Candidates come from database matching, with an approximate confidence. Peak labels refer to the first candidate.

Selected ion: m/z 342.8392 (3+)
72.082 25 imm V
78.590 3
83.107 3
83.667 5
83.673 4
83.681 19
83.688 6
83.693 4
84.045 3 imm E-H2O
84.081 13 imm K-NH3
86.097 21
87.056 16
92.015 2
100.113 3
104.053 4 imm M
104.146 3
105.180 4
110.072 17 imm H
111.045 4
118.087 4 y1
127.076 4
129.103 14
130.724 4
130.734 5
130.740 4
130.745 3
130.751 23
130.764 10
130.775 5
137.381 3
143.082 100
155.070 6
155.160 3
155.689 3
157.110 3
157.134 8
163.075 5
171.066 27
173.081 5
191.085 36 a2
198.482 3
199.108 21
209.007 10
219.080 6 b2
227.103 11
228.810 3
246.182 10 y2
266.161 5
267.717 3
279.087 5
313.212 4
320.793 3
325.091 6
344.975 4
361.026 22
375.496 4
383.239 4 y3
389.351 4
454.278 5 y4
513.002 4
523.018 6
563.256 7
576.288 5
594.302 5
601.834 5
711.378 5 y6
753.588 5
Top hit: SMPEQAHKV (almost certain)
PTMs: none
Elemental formula: C43H71N13O14S
Calculated mass: 1025.4964 Da
Matched intensity: 22%
Bonds covered: 6 of 8
Protein match: Lon protease homolog 2, peroxisomal (LONP2, Q86WA8)
Position in protein: 281-289
Precursor neutral mass: 1025.496 Da

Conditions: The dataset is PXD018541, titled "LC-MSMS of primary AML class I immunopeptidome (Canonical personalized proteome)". Taxonomy: Homo sapiens. Recorded for this sample: material: leukemic blasts; clinical group: acute myeloid leukemia; extract: MHC class I peptides. The spectra come from peptides that were not subjected to protease digestion. Instrument | Q Exactive HF.